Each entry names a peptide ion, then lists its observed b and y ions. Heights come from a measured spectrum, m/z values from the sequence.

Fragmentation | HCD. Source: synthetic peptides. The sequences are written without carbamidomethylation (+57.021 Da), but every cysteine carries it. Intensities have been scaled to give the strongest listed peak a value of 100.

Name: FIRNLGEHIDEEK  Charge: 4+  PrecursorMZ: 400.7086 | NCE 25
147.113 | 8 <y1+>; 209.134 | 1 <b3++>; 261.160 | 1 <b2+>; 266.156 | 1 <b4++>; 276.155 | 14 <y2+>;
317.158 | 2 <y5++>; 323.175 | 1 <b8+++>; 357.177 | 1 <y9+++>; 385.688 | 13 <y6++>; 399.212 | 3 <b10+++>;
405.198 | 4 <y3+>; 417.261 | 3 <b3+>; 447.225 | 58 <y11+++>; 450.209 | 1 <y7++>; 478.720 | 34 <y8++>;
484.259 | 6 <b8++>; 484.920 | 100 <y12+++>; 520.225 | 15 <y4+>; 531.304 | 13 <b4+>; 535.262 | 1 <y9++>;
598.315 | 6 <b10++>; 633.309 | 14 <y5+>; 662.836 | 5 <b11++>; 770.368 | 3 <y6+>; 830.452 | 4 <b7+>

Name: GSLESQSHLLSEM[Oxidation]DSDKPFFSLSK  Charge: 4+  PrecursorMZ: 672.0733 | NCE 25
145.061 | 41 <b2+>; 147.113 | 11 <y1+>; 234.145 | 4 <y2+>; 258.145 | 3 <b3+>; 413.229 | 3 <y7++>;
413.688 | 3 <b8++>; 434.261 | 3 <y4+>; 470.230 | 3 <b9++>; 474.219 | 4 <b5+>; 477.276 | 4 <y8++>;
516.241 | 5 <y13+++>; 526.772 | 2 <b10++>; 570.288 | 3 <b11++>; 578.306 | 7 <y10++>; 635.819 | 6 <y11++>;
653.298 | 3 <b18+++>; 666.328 | 20 <y17+++>; 695.338 | 14 <y18+++>; 709.337 | 10 <y12++>; 738.025 | 34 <y19+++>;
767.035 | 29 <y20+++>; 773.858 | 3 <y13++>; 810.049 | 36 <y21+++>; 817.374 | 24 <y14++>; 825.451 | 10 <y7+>;
847.744 | 100 <y22+++>; 873.916 | 18 <y15++>; 930.458 | 8 <y16++>

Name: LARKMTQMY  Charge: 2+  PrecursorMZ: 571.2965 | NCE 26
182.081 | 21 <y1+>; 185.128 | 5 <b2+>; 313.122 | 31 <y2+>; 341.230 | 6 <b3+>; 351.210 | 2 <b6++>;
415.239 | 18 <b7++>; 441.180 | 4 <y3+>; 469.325 | 6 <b4+>; 480.760 | 100 <b8++>; 514.754 | 3 <y8++>;
542.228 | 4 <y4+>; 600.365 | 13 <b5+>; 701.413 | 13 <b6+>; 829.471 | 42 <b7+>; 957.464 | 2 <y7+>;
960.512 | 8 <b8+>; 1028.502 | 2 <y8+>

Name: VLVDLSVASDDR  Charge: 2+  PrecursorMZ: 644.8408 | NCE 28
175.119 | 9 <y1+>; 213.160 | 100 <b2+>; 290.146 | 20 <y2+>; 312.228 | 10 <b3+>; 331.659 | 1 <y6++>;
405.173 | 5 <y3+>; 427.255 | 23 <b4+>; 431.717 | 2 <y8++>; 492.205 | 20 <y4+>; 538.765 | 3 <y10++>;
540.339 | 6 <b5+>; 563.242 | 50 <y5+>; 627.371 | 4 <b6+>; 662.310 | 33 <y6+>; 726.440 | 1 <b7+>;
749.342 | 78 <y7+>; 797.477 | 1 <b8+>; 862.427 | 28 <y8+>; 977.453 | 67 <y9+>; 1076.522 | 64 <y10+>;
1189.606 | 4 <y11+>

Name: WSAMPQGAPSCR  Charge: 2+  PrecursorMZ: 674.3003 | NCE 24
175.119 | 1 <y1+>; 274.119 | 5 <b2+>; 335.150 | 1 <y2+>; 345.156 | 25 <b3+>; 422.182 | 1 <y3+>;
436.706 | 30 <y8++>; 476.196 | 15 <b4+>; 502.226 | 8 <y9++>; 519.234 | 15 <y4+>; 537.745 | 2 <y10++>;
573.249 | 1 <b5+>; 581.261 | 1 <y11++>; 590.271 | 2 <y5+>; 647.293 | 9 <y6+>; 701.308 | 2 <b6+>;
758.329 | 1 <b7+>; 775.352 | 3 <y7+>; 829.366 | 5 <b8+>; 872.404 | 100 <y8+>; 1003.445 | 7 <y9+>;
1074.482 | 9 <y10+>; 1161.514 | 4 <y11+>

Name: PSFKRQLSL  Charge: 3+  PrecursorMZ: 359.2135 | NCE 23
132.102 | 30 <y1+>; 185.092 | 8 <b2+>; 219.134 | 14 <y2+>; 308.682 | 1 <b5++>; 332.160 | 1 <b3+>;
372.711 | 3 <b6++>; 372.740 | 1 <y6++>; 429.253 | 18 <b7++>; 446.274 | 13 <y7++>; 472.769 | 62 <b8++>;
489.790 | 100 <y8++>; 616.378 | 3 <y5+>; 744.473 | 3 <y6+>

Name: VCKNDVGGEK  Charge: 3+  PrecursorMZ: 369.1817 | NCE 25
147.113 | 19 <y1+>; 309.139 | 12 <b5++>; 333.177 | 7 <y3+>; 390.198 | 98 <y4+>; 423.719 | 10 <y8++>;
489.267 | 21 <y5+>; 502.244 | 7 <b4+>; 503.735 | 100 <y9++>; 617.271 | 33 <b5+>; 718.337 | 24 <y7+>

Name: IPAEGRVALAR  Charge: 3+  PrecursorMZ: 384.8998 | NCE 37
175.119 | 46 <y1+>; 211.144 | 2 <b2+>; 246.156 | 7 <y2+>; 343.227 | 2 <y6++>; 359.240 | 8 <y3+>;
371.738 | 56 <y7++>; 397.730 | 2 <b8++>; 430.277 | 20 <y4+>; 436.259 | 28 <y8++>; 471.778 | 100 <y9++>;
520.304 | 48 <y10++>; 529.346 | 23 <y5+>; 794.452 | 5 <b8+>

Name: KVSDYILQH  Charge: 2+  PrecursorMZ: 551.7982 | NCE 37
156.077 | 100 <y1+>; 228.171 | 8 <b2+>; 284.135 | 14 <y2+>; 315.203 | 3 <b3+>; 397.219 | 25 <y3+>;
430.230 | 7 <b4+>; 510.303 | 6 <y4+>; 593.293 | 11 <b5+>; 673.367 | 8 <y5+>; 706.377 | 13 <b6+>;
788.394 | 3 <y6+>; 819.461 | 6 <b7+>; 875.426 | 17 <y7+>; 947.520 | 2 <b8+>; 974.494 | 6 <y8+>

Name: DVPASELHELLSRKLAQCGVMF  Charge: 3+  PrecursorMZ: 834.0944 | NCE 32
166.086 | 52 <y1+>; 215.103 | 40 <b2+>; 297.127 | 88 <y2+>; 312.155 | 12 <b3+>; 383.193 | 6 <b4+>;
613.247 | 5 <y5+>; 712.351 | 2 <b7+>; 741.306 | 5 <y6+>; 788.428 | 2 <b14++>; 826.437 | 5 <y14++>;
844.970 | 2 <b15++>; 894.966 | 17 <y15++>; 951.508 | 12 <y16++>; 1016.029 | 6 <y17++>; 1053.044 | 7 <b19++>;
1053.522 | 6 <y9+>; 1059.545 | 34 <y18++>; 1095.064 | 28 <y19++>; 1102.578 | 10 <b20++>; 1143.590 | 100 <y20++>;
1168.099 | 3 <b21++>; 1296.655 | 3 <y11+>

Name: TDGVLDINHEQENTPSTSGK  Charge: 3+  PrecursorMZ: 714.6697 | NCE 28
147.113 | 1 <y1+>; 204.134 | 1 <y2+>; 217.082 | 6 <b2+>; 274.103 | 7 <b3+>; 291.166 | 1 <y3+>;
373.172 | 4 <b4+>; 486.256 | 1 <b5+>; 576.299 | 5 <y6+>; 601.283 | 1 <b6+>; 657.800 | 3 <y12++>;
676.310 | 1 <b12++>; 677.346 | 1 <y7+>; 714.367 | 100 <b7+>; 771.363 | 3 <y14++>; 791.389 | 2 <y8+>;
828.877 | 10 <y15++>; 885.419 | 24 <y16++>; 920.432 | 1 <y9+>; 926.421 | 1 <b17++>; 934.953 | 1 <y17++>;
963.464 | 13 <y18++>; 1020.977 | 2 <y19++>; 1177.533 | 1 <y11+>